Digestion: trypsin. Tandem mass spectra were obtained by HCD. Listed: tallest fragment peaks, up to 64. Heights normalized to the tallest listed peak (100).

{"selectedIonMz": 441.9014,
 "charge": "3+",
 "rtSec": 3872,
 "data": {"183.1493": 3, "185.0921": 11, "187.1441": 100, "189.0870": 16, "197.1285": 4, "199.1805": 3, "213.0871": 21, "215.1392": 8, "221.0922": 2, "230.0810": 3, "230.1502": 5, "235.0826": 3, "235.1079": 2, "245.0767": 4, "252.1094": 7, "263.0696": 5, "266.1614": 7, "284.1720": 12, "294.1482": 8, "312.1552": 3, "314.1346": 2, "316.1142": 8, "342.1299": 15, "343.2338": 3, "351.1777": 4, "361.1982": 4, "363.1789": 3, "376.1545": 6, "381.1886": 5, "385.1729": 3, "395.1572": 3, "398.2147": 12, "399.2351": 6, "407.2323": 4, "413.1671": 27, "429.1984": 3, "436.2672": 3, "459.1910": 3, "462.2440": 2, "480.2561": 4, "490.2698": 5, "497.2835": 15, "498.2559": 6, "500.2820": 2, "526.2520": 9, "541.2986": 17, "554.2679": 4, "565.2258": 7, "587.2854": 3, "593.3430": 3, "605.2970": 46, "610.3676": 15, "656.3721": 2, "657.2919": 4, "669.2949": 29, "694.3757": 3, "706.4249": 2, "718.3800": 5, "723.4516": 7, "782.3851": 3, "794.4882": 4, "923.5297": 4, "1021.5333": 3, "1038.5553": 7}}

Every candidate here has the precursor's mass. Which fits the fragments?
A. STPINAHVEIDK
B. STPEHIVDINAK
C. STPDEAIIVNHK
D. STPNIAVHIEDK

C - STPDEAIIVNHK. Matched b and y ions: 2 for A, 2 for B, 9 for C and 2 for D.

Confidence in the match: high, 99%
Annotation:
b2	189.09
y2-H2O	266.16
y2	284.17
y3-NH3	381.19
y3	398.21
y4-NH3	480.26
y4	497.28
y5-NH3	593.34
y5	610.37
y6-NH3	706.42
y6	723.45
y7	794.49
y8	923.53
y9-NH3	1021.53
y9	1038.56